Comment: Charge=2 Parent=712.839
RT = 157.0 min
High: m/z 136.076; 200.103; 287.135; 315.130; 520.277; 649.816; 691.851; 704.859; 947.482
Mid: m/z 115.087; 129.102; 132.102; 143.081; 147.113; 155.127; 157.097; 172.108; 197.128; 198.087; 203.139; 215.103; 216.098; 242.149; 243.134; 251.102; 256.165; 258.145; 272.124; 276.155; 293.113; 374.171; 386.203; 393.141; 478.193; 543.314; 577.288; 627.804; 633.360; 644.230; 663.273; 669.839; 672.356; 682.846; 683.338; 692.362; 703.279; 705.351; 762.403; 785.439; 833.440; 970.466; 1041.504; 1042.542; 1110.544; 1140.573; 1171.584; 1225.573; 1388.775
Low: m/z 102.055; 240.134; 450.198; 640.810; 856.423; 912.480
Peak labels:
147.113  y1
276.155  y2
520.277  y4
633.360  y5
762.403  y6
833.440  y7
947.482  y8
1110.544  y9
1225.573  y10
200.103  b2
315.130  b3
478.193  b4
663.273  b6
129.102  y1-18
258.145  y2-18
172.108  a2
287.135  a3
450.198  a4
215.103  int. VD
243.134  int. EI
374.171  int. PFE
393.141  int. DYN
102.055  imm E
136.076  imm Y
ID: [Carbamyl]-GVDYNAEIPFEK
Match probability: 99%
PTMs: carbamylation on the N-terminus
Matched intensity: 52%
Source protein: Cell division cycle 5-like protein (CDC5L, Q99459)
Residues: 207-218
Precursor neutral mass: 1423.663 Da
Order taken from the database: G1-V2, P9-F10

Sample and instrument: The sample under study is from Homo sapiens. The sample: material: cells; strain: 143B.TK- and its rho0 derivative (mixed); method: SILAC labelling, Q Exactive; silac mix: rho0 cells versus parental 143B.TK- cells. Protease used: trypsin. Ions fragmented via HCD.